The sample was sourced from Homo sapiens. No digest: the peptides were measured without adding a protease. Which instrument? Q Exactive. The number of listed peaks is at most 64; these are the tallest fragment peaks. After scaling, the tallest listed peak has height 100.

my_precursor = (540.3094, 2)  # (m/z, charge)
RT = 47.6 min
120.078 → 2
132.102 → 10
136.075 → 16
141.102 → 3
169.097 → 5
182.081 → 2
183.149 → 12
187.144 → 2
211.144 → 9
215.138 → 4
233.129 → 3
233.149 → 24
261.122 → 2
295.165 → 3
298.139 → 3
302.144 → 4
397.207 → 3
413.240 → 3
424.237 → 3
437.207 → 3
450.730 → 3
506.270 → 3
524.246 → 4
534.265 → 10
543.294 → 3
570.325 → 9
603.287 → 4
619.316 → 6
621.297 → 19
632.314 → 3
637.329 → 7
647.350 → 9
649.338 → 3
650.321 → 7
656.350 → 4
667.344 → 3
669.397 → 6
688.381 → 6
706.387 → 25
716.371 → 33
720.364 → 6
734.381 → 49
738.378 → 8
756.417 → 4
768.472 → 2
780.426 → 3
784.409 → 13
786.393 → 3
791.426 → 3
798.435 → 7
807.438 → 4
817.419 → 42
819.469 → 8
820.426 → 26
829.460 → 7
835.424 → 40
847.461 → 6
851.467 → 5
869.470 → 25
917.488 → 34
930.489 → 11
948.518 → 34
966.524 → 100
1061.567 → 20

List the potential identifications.
LPAEVHSLTL - almost certain

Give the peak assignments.
132.102 = y1; 141.102 = internal PA-CO; 169.097 = internal PA; 183.149 = a2; 211.144 = b2; 215.138 = y2-H2O; 233.149 = y2; 298.139 = internal PAE; 397.207 = internal PAEV; 424.237 = b8(2+); 534.265 = internal PAEVH; 570.325 = y5; 621.297 = internal PAEVHS; 647.350 = b6; 669.397 = y6; 706.387 = a7; 716.371 = b7-H2O; 734.381 = b7; 780.426 = y7-H2O; 798.435 = y7; 819.469 = a8; 829.460 = b8-H2O; 847.461 = b8; 851.467 = y8-H2O; 869.470 = y8; 948.518 = b9; 966.524 = y9

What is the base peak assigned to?
That's y9 at m/z 966.524, in other words the last 9 residues (PAEVHSLTL), charge 1+.

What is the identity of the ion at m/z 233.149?
m/z 233.149 is assigned as y2, that is, the last 2 residues (TL), charge 1+.

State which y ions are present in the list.
y1, y2, y5, y6, y7, y8 and y9.

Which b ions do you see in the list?
b2, b6, b7, b8 and b9.